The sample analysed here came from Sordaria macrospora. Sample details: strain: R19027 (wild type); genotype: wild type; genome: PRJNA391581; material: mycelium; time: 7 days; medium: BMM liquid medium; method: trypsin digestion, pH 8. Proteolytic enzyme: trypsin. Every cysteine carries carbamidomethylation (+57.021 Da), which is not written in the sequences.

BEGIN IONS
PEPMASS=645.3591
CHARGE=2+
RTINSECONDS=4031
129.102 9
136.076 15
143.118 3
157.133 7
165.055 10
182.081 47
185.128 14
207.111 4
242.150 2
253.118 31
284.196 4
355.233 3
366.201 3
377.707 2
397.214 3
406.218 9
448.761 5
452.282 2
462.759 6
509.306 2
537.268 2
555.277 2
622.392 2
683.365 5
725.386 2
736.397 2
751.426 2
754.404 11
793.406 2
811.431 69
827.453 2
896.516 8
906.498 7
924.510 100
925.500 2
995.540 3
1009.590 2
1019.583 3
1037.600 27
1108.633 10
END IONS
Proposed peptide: KASEGPLAGILAY
Estimated confidence: 0.99
Other contenders: none
Error: +0.7 ppm
Matched intensity: 88%
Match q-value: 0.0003
Species: Sordaria macrospora
Stretches of unproven order: K1-L7
Peak assignments:
  136.076 immonium Y
  157.133 LA-CO internal
  182.081 y1
  185.128 LA internal
  242.150 LAG internal
  253.118 y2
  284.196 GIL internal
  355.233 LAGI internal
  366.201 y3
  377.707 b8^2
  397.214 b9-H2O^2
  406.218 b9^2
  462.759 b10^2
  683.365 b7
  736.397 b8-H2O
  754.404 b8
  811.431 b9
  896.516 a10
  906.498 b10-H2O
  924.510 b10
  1019.583 b11-H2O
  1037.600 b11
  1108.633 b12